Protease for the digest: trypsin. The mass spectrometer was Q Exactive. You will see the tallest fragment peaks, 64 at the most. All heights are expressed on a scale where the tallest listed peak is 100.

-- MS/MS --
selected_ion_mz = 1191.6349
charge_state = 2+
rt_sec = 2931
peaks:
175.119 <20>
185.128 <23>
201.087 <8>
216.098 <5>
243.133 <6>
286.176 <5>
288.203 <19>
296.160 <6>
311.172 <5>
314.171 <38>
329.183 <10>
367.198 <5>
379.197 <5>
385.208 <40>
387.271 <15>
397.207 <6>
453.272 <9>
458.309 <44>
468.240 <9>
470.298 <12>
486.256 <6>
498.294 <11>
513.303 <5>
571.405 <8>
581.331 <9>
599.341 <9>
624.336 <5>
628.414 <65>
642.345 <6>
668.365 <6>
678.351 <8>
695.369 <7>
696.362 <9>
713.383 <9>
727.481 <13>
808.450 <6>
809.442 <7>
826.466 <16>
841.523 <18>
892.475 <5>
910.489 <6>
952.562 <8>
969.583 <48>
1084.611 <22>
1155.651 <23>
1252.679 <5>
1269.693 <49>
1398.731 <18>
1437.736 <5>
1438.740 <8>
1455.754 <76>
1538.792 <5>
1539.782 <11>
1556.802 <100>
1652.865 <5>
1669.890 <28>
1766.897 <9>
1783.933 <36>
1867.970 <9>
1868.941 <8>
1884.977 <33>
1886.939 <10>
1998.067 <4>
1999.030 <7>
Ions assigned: no assignments
Rank 1: no reliable match
Precursor neutral mass: 2381.255 Da